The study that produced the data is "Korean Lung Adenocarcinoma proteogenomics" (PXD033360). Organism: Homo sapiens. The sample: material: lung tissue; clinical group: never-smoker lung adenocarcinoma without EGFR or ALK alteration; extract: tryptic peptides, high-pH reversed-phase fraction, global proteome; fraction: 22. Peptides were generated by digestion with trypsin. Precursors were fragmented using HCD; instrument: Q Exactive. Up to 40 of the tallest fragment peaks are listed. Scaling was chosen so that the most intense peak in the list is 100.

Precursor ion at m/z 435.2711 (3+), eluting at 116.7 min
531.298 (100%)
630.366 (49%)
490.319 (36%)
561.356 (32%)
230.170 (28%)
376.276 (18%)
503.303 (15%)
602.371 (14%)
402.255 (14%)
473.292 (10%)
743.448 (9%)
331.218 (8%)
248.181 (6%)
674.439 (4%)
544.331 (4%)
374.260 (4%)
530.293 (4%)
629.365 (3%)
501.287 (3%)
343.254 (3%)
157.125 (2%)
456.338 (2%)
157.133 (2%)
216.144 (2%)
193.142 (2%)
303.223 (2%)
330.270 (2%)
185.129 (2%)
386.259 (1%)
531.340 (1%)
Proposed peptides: {"[TMT6plex]-TAEVLANK[TMT6plex]": "confident, 99%"}
Formula: C52[13C]8H104N12[15N]2O17
Calculated mass: 1302.7913 Da
Share of listed intensity explained: 92%
Bonds covered: 7 of 7
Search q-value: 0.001
From protein: Cytoplasmic dynein 1 heavy chain 1 (DYNC1H1, Q14204)
Position in protein: 2061-2068
Measured neutral mass: 1302.791 Da
Stretches of unproven order: none
Assignments:
531.298 (100%) b(3)
630.366 (49%) b(4)
490.319 (36%) y(2)
561.356 (32%) y(3)
230.170 (28%) whole tag
376.276 (18%) y(1)
503.303 (15%) a(3)
602.371 (14%) a(4)
402.255 (14%) b(2)
473.292 (10%) y(2)-NH3
743.448 (9%) b(5)
331.218 (8%) b(1)
248.181 (6%) unknown
674.439 (4%) y(4)
544.331 (4%) y(3)-NH3
374.260 (4%) a(2)
530.293 (4%) unknown
629.365 (3%) unknown
501.287 (3%) unknown
343.254 (3%) unknown
157.125 (2%) unknown
456.338 (2%) unknown
157.133 (2%) internal LA-CO
216.144 (2%) unknown
193.142 (2%) unknown
303.223 (2%) a(1)
330.270 (2%) unknown
185.129 (2%) internal LA
386.259 (1%) unknown
531.340 (1%) unknown